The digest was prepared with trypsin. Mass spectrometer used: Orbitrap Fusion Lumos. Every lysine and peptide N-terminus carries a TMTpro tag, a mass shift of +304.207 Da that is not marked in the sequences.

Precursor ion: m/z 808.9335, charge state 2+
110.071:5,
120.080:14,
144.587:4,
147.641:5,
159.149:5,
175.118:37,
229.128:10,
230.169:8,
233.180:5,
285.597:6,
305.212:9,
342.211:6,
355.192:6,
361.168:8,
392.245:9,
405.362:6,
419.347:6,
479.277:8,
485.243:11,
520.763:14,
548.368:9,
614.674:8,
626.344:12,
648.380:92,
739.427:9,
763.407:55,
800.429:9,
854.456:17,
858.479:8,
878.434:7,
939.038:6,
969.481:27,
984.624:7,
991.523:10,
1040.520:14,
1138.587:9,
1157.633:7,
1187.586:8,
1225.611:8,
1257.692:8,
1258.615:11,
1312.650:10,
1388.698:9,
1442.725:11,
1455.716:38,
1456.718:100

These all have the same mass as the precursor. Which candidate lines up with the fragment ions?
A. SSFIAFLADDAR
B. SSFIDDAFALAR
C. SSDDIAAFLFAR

B - SSFIDDAFALAR.

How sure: almost certain, 99%
Ions assigned:
  120.080 immonium F
  175.118 y1
  229.128 y2-NH3
  305.212 cleaved tag
  342.211 y3-NH3
  392.245 b1
  479.277 b2
  626.344 b3
  648.380 y6
  739.427 b4
  763.407 y7
  854.456 b5
  878.434 y8
  969.481 b6
  991.523 y9
  1040.520 b7
  1138.587 y10
  1187.586 b8
  1225.611 y11
  1258.615 b9